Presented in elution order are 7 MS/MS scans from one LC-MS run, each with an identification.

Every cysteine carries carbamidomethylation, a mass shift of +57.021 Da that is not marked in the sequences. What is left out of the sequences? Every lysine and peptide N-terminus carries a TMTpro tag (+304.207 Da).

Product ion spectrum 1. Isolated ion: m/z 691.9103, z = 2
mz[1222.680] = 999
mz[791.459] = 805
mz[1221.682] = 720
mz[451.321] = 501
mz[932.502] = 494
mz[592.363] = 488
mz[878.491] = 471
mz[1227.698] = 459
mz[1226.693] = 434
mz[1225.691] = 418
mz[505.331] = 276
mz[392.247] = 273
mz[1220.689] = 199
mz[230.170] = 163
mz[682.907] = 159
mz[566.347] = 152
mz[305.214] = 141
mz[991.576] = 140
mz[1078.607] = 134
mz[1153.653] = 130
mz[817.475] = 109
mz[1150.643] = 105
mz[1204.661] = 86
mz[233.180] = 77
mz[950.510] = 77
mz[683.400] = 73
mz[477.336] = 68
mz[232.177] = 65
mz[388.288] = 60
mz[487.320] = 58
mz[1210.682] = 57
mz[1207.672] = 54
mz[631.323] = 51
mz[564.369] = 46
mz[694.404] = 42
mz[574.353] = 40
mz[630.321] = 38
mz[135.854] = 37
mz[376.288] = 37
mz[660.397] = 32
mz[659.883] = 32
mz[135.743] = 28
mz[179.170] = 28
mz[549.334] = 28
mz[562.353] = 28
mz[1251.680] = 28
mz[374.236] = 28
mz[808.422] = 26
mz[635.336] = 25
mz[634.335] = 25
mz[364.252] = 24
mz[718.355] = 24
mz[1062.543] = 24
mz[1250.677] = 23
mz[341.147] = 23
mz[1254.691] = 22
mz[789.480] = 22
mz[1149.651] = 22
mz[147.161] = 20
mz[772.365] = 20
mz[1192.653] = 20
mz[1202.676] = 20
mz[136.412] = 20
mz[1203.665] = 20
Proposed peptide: SISPQDK (almost certain)
Mods: only the fixed ones
Error: -0.1 ppm
Matched intensity: 47%
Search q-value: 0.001
Source protein: Arf-GAP with SH3 domain, ANK repeat and PH domain-containing protein 1 (Asap1, Q9QWY8)
Protein positions: 759-765
Peaks accounted for: 305.214 whole tag, 341.147 int(PQD), 364.252 a1, 392.247 b1, 451.321 y1, 477.336 a2, 487.320 b2-18, 505.331 b2, 564.369 a3, 566.347 y2, 574.353 b3-18, 592.363 b3, 682.907 parent-18(2+), 683.400 parent-17(2+), 694.404 y3, 789.480 a5, 791.459 y4, 817.475 b5, 878.491 y5, 932.502 b6, 991.576 y6

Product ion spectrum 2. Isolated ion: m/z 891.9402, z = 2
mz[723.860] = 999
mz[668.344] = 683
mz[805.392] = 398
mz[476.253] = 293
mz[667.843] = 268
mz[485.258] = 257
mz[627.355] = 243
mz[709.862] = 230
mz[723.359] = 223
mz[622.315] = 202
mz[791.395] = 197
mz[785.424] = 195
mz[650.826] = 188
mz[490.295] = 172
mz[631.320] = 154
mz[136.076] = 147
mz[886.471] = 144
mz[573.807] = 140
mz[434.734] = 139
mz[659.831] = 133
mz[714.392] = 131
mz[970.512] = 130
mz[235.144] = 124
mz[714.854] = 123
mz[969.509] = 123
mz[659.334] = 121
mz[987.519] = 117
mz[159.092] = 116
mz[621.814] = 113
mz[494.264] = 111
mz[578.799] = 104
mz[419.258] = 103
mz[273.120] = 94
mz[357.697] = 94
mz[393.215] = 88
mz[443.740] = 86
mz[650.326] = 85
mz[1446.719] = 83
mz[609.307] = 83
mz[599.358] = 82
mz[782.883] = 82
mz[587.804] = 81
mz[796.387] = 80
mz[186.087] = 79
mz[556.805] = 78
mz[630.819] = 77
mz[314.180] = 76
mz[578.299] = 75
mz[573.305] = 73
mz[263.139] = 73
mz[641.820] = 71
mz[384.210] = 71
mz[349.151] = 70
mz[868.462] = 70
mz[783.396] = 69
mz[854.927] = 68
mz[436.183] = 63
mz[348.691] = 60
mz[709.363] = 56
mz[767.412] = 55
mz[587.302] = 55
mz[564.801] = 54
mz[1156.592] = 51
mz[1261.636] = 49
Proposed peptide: NAHSATTWSGQYVG (almost certain)
Mods: only the fixed ones
Error: +0.1 ppm
Matched intensity: 37%
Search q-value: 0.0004
Source protein: Streptavidin (P22629)
Protein positions: 109-122
Peaks accounted for: 136.076 imm. Y, 159.092 imm. W, 273.120 int(SGQ), 349.151 int(GQY), 419.258 b1, 436.183 int(SGQY), 485.258 b7-18(2+), 490.295 b2, 494.264 b7(2+), 578.299 b8-18(2+), 578.799 b8-18(2+) iso1, 587.302 b8(2+), 599.358 a3, 621.814 b9-18(2+), 627.355 b3, 630.819 b9(2+), 650.326 b10-18(2+), 659.334 b10(2+), 659.831 b10(2+) iso1, 714.392 b4, 723.359 b11(2+), 767.412 b5-18, 785.424 b5, 868.462 b6-18, 886.471 b6, 969.509 b7-18, 970.512 b7-18 iso1, 987.519 b7

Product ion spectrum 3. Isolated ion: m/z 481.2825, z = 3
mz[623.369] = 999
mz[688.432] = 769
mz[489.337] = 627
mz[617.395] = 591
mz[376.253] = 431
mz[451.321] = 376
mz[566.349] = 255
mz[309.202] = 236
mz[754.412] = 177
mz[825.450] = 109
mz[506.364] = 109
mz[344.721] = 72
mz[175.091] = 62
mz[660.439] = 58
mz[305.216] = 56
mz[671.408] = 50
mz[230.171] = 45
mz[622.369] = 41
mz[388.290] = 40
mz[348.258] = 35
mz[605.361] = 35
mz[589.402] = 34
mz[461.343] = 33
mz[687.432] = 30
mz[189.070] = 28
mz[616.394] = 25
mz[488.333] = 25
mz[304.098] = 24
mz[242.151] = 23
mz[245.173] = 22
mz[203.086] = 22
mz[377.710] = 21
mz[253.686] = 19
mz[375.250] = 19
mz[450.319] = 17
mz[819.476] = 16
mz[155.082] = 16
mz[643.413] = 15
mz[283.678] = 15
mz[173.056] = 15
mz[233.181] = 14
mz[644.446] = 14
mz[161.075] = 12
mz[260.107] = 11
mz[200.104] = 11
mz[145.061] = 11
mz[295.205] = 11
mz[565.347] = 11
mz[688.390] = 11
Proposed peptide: AIQAMGDK (almost certain)
Mods: only the fixed ones
Error: +0.1 ppm
Matched intensity: 86%
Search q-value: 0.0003
Source protein: Propionyl-CoA carboxylase alpha chain, mitochondrial (Pcca, Q91ZA3)
Protein positions: 166-173
Peaks accounted for: 145.061 int(GD-28), 161.075 int(MG-28), 173.056 int(GD), 175.091 int(AM-28), 189.070 int(MG), 200.104 int(QA), 203.086 int(AM), 242.151 int(IQ), 260.107 int(AMG), 283.678 y2(2+), 304.098 int(MGD), 305.216 whole tag, 348.258 a1, 376.253 b1, 377.710 y4(2+), 451.321 y1, 461.343 a2, 489.337 b2, 566.349 y2, 589.402 a3, 605.361 y3-18, 617.395 b3, 623.369 y3, 660.439 a4, 671.408 b4-17, 688.432 b4, 754.412 y4, 819.476 b5, 825.450 y5

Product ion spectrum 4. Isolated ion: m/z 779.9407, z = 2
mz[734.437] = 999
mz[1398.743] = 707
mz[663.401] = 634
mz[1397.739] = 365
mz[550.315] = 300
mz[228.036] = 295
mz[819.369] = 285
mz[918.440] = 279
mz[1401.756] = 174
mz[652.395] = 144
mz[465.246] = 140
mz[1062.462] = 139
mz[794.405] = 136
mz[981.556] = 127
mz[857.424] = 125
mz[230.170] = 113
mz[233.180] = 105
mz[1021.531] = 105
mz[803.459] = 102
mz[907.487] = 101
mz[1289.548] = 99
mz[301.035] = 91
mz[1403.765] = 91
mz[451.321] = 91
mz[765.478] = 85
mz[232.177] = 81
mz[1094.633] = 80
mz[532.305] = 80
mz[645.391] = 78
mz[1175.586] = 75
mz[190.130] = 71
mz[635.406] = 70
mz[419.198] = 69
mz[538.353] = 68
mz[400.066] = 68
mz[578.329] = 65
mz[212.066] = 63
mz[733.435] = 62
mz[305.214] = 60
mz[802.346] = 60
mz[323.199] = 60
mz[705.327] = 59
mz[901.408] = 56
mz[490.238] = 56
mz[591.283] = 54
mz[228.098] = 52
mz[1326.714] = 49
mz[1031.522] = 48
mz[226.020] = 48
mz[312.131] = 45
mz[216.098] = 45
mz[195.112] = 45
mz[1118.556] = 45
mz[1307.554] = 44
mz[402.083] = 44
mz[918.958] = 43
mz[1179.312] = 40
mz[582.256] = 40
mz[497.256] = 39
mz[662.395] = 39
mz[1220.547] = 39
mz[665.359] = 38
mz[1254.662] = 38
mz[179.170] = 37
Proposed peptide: CISELNSK (highly likely)
Mods: only the fixed ones
Error: -0.9 ppm
Matched intensity: 16%
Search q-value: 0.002
Source protein: Syndetin (Vps50, Q8CI71)
Protein positions: 218-225
Peaks accounted for: 305.214 whole tag, 451.321 y1, 465.246 b1, 538.353 y2, 578.329 b2, 652.395 y3, 665.359 b3, 765.478 y4, 794.405 b4, 907.487 b5, 981.556 y6, 1021.531 b6, 1094.633 y7

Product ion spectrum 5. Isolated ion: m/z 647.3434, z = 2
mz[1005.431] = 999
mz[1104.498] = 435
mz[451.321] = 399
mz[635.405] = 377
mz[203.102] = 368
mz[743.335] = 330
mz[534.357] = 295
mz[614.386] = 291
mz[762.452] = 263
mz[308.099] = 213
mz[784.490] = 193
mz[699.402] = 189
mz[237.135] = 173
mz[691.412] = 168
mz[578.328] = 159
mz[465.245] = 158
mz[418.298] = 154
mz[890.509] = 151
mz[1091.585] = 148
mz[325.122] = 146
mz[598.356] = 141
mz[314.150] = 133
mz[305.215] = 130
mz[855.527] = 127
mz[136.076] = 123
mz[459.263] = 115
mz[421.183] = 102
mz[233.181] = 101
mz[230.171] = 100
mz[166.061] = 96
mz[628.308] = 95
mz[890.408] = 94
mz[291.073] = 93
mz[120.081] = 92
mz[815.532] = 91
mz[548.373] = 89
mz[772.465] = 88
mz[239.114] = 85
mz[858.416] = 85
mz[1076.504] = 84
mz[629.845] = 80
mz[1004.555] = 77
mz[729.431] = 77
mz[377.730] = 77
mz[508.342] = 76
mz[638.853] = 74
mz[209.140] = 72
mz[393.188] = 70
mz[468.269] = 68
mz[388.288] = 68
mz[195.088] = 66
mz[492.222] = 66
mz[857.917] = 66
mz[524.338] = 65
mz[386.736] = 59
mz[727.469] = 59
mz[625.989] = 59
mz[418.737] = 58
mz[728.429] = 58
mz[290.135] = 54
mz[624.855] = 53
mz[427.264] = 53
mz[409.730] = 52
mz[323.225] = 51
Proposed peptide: ICLAQNSPS (almost certain)
Mods: only the fixed ones
Error: +0.2 ppm
Matched intensity: 18%
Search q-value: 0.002
Source protein: Neurofibromin (Nf1, Q04690)
Protein positions: 396-404
Peaks accounted for: 203.102 y2, 290.135 y3, 305.215 whole tag, 418.298 b1, 578.328 b2, 691.412 b3, 762.452 b4, 890.509 b5, 1004.555 b6, 1091.585 b7

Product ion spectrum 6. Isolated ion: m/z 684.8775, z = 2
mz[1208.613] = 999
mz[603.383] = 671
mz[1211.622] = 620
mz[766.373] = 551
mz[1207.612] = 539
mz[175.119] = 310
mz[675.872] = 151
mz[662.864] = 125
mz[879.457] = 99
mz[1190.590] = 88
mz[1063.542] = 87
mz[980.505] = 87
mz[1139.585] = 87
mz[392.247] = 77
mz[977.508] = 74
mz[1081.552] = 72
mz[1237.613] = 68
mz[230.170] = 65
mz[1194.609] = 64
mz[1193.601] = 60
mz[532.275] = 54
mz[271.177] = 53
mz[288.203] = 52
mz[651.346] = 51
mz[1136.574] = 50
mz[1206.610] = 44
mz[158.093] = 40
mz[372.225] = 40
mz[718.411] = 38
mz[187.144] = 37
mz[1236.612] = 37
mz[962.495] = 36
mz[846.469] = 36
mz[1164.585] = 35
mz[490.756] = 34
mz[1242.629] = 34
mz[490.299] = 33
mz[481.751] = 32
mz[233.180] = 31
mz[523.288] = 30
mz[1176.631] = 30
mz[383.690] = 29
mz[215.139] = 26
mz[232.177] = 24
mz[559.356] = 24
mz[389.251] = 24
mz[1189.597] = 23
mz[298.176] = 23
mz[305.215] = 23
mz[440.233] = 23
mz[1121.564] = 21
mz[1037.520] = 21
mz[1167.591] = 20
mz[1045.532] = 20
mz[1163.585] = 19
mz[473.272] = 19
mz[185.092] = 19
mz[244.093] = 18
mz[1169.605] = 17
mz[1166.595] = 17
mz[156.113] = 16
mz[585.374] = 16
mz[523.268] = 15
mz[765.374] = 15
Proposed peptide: SMQDLTTIR (almost certain)
Mods: only the fixed ones
Error: +0.1 ppm
Matched intensity: 45%
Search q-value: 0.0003
Source protein: Receptor expression-enhancing protein 1 (Reep1, Q8BGH4)
Protein positions: 152-160
Peaks accounted for: 158.093 y1-17, 175.119 y1, 187.144 int(LT-28), 215.139 int(LT), 244.093 int(QD), 271.177 y2-17, 288.203 y2, 305.215 whole tag, 372.225 y3-17, 389.251 y3, 392.247 b1, 473.272 y4-17, 490.299 y4, 523.288 b2, 585.374 y5-18, 603.383 y5, 651.346 b3, 675.872 parent-18(2+), 718.411 y6, 766.373 b4, 846.469 y7, 879.457 b5, 962.495 b6-18, 977.508 y8, 980.505 b6, 1063.542 b7-18, 1081.552 b7, 1176.631 b8-18

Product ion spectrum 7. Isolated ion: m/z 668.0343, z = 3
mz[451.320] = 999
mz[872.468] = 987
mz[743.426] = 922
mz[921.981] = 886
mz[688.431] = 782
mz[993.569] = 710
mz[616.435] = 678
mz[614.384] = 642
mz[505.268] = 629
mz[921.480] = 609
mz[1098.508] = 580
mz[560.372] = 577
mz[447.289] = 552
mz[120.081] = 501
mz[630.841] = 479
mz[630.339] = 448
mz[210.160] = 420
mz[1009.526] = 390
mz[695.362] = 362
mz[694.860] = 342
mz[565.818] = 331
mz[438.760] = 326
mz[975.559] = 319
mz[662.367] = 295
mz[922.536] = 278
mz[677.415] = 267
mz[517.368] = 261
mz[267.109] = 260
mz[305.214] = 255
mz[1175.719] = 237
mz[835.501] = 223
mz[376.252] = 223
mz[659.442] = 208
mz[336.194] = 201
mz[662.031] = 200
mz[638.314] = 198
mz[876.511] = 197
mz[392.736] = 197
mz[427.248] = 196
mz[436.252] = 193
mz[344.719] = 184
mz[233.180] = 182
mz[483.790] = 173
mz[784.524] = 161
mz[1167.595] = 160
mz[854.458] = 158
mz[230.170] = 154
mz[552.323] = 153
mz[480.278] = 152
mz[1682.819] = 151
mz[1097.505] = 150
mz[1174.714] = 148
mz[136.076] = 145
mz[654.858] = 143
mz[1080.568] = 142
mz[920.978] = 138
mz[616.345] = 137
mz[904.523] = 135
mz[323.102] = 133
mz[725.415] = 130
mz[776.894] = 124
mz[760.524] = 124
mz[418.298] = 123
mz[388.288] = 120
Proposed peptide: AAIQFSAHEEYK (almost certain)
Mods: only the fixed ones
Error: -0.3 ppm
Matched intensity: 60%
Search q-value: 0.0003
Source protein: Mitochondrial coenzyme A transporter SLC25A42 (Slc25a42, Q8R0Y8)
Protein positions: 104-115
Peaks accounted for: 120.081 imm. F, 136.076 imm. Y, 267.109 int(HE), 305.214 whole tag, 376.252 b1, 447.289 b2, 451.320 y1, 505.268 y5(2+), 560.372 b3, 565.818 b8(2+), 614.384 y2, 630.339 b9(2+), 630.841 b9(2+) iso1, 662.031 parent-18(3+), 662.367 parent-18(3+) iso1, 688.431 b4, 694.860 b10(2+), 695.362 b10(2+) iso1, 725.415 y3-18, 743.426 y3, 835.501 b5, 854.458 y4-18, 872.468 y4, 904.523 b6-18, 922.536 b6, 975.559 b7-18, 993.569 b7, 1009.526 y5, 1080.568 y6, 1167.595 y7

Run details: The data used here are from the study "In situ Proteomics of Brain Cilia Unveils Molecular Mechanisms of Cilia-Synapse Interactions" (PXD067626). The sample originates from Mus musculus. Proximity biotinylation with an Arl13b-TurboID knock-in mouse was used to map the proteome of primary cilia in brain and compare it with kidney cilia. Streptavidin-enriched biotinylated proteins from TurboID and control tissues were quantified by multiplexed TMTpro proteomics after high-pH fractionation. Experimental condition: extract: streptavidin-enriched biotinylated proteins; fraction: fraction 6. Proteins were proteolysed with trypsin. How were the ions fragmented? By HCD.